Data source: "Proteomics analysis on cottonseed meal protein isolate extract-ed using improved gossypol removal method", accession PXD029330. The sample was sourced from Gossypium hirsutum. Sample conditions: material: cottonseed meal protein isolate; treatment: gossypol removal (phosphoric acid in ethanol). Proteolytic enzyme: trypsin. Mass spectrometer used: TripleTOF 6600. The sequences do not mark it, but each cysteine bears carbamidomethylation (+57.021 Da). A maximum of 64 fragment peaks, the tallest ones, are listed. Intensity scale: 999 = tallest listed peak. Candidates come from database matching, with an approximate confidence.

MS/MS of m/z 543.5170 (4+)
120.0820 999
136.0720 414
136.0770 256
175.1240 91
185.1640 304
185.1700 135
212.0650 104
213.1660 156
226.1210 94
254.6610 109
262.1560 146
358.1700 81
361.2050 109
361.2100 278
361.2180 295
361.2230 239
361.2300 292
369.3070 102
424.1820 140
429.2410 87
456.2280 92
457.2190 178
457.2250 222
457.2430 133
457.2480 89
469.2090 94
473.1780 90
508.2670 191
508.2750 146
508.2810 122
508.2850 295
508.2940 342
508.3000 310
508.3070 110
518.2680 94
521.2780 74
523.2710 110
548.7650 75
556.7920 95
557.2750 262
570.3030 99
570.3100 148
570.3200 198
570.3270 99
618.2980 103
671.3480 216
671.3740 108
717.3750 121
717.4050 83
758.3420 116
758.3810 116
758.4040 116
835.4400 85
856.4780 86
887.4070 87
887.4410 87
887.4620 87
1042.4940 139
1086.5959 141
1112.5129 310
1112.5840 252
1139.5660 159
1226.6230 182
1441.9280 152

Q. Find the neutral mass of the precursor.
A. Applying (m/z − 1.00728) × 4 yields 2170.039 Da.

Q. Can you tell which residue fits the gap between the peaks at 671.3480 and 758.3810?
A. The observed gap, 87.0330, agrees with the residue mass of serine (S), 87.0320.

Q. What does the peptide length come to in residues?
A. 18 residues long.

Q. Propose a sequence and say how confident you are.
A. LVDEIFNNNPQESYFVSR (99%)

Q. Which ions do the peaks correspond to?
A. 120.08 F immonium | 136.08 Y immonium | 185.16 a2 | 361.22 y3 | 457.23 b4 | 508.29 y4 | 570.31 b5 | 671.35 y5 | 717.38 b6 | 758.38 y6

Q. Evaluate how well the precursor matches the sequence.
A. Error +2.7 ppm vs. calculated m/z 543.5156.

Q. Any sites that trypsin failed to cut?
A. No missed cleavages.